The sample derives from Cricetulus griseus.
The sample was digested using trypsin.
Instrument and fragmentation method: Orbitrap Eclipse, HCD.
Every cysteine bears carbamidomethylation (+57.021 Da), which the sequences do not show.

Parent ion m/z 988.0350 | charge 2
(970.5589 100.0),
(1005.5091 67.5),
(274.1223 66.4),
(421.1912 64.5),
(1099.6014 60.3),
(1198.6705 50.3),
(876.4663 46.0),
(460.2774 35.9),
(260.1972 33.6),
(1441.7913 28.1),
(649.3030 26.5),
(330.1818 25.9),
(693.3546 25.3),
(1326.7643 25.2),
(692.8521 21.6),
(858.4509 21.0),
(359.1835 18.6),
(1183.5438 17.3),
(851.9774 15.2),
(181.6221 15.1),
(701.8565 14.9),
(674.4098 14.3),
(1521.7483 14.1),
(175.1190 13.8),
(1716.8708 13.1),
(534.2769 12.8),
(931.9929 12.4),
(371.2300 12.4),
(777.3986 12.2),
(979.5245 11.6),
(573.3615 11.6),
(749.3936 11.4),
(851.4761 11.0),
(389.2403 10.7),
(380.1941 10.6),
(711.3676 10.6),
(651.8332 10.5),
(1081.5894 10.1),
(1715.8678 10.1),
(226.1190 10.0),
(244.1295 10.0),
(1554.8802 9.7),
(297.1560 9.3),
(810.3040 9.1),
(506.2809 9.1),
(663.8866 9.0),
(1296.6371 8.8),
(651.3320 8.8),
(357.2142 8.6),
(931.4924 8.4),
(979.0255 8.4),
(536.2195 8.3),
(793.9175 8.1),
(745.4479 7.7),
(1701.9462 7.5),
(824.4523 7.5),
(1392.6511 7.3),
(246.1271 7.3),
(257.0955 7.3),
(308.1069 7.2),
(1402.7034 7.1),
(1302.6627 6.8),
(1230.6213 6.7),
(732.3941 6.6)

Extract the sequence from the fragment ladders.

The precursor ion (m/z 988.0350, charge 2+) has a neutral mass of 1974.055 Da.

y series, read from the C-terminus, beginning at water plus a proton (19.018):
y2 260.1972: +241.1794 = maybe K + L/I; order not shown
y3 389.2403: +129.0431 = E
y4 460.2774: +71.0371 = A
y5 573.3615: +113.0841 = L/I
y6 674.4098: +101.0483 = T
y7 745.4479: +71.0381 = A
y9 970.5589: +225.1110 = maybe P + Q; order not shown
y10 1099.6014: +129.0425 = E
y11 1198.6705: +99.0691 = V
y12 1326.7643: +128.0938 = K
y13 1441.7913: +115.0270 = D
y14 1554.8802: +113.0889 = L/I
y15 1701.9462: +147.0660 = F
Remaining mass between the last y ion and MH+: 273.12 = maybe C(+57.02) + L/I, or S + W; order not shown

Reading from the N-terminal end, the b series starts at a proton (1.007):
b2 274.1223: +273.1150 = maybe C(+57.02) + L/I, or S + W; order not shown
b3 421.1912: +147.0689 = F
b4 534.2769: +113.0857 = L/I
b5 649.3030: +115.0261 = D
b6 777.3986: +128.0956 = K
b7 876.4663: +99.0677 = V
b8 1005.5091: +129.0428 = E
b10 1230.6213: +225.1122 = maybe P + Q; order not shown
b12 1402.7034: +172.0821 = maybe A + T; order not shown
b? 1715.8678: +313.1644 = a gap that this step does not resolve
Spacing between the final b ion and MH+ minus water: 241.18 = maybe K + L/I; order not shown

Combined: [gap 273.1150]FLDKVE[gap 225.1122]ATLAE[gap 241.1794]. These steps give only the mass of each gap. I and L are not distinguished.

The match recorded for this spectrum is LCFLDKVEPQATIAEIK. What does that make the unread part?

- LC(cam): calculated 273.115, observed 273.1150
- PQ: calculated 225.111, observed 225.1122
- IK: calculated 241.179, observed 241.1794
Its calculated mass is 1974.050 Da, and the precursor gives 1974.055.

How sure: confident
Assignments: 970.5589: y9, 1005.5091: b8, 274.1223: b2, 421.1912: b3, 1099.6014: y10, 1198.6705: y11, 876.4663: b7, 460.2774: y4, 260.1972: y2, 1441.7913: y13, 649.3030: b5, 693.3546: b12-H2O++ iso1, 1326.7643: y12, 692.8521: b12-H2O++, 851.9774: y15++ iso1, 701.8565: b12++, 674.4098: y6, 1716.8708: b15 iso1, 534.2769: b4, 931.9929: y16++ iso1, 371.2300: y3-H2O, 777.3986: b6, 979.5245: prec-NH3++, 573.3615: y5, 749.3936: b13-H2O++, 851.4761: y15++, 389.2403: y3, 651.8332: b11++ iso1, 1081.5894: y10-H2O, 1715.8678: b15, 226.1190: PQ internal, 244.1295: DK internal, 1554.8802: y14, 297.1560: PQA internal, 506.2809: a4, 663.8866: y12++, 651.3320: b11++, 357.2142: LDK internal, 931.4924: y16++, 979.0255: prec-H2O++, 536.2195: CFLD internal, 793.9175: b14++, 745.4479: y7, 1701.9462: y15, 246.1271: a2, 308.1069: CF internal, 1402.7034: b12, 1230.6213: b10